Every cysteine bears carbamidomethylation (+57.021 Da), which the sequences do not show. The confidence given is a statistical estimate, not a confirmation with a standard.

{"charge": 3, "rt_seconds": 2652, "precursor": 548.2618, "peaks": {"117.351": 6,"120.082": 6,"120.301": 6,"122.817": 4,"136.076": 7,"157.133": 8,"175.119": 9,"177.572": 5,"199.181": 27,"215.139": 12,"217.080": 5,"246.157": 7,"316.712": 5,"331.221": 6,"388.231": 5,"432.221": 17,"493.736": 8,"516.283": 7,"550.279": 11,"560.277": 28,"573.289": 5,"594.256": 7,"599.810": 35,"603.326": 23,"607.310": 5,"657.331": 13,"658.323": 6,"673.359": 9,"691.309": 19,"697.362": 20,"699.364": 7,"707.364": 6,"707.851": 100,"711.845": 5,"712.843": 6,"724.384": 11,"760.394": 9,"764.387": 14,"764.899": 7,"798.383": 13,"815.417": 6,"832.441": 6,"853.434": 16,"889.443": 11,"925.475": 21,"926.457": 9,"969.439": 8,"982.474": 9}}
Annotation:
175.119 y1 +R
246.157 y2 +A
432.221 y4 +GE
560.277 y5 +Q
673.359 y6 +I
760.394 y7 +S
889.443 y8 +E
607.310 b6
157.133 a2
136.076 immonium Y
First choice: ALYSTAM[Oxidation]ESIQGEAR [0.99]
Monoisotopic mass: 1641.7668 Da
Error: -2.0 ppm
Intensity explained: 18%
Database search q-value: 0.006
Measured neutral mass: 1641.764 Da
Order taken from the database: A1-A6, G12-E13

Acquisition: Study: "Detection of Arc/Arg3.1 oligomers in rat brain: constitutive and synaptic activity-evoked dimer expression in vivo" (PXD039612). Source species: Rattus norvegicus. Protein cleavage by trypsin. Precursors were fragmented using HCD; instrument: Orbitrap Exploris 480.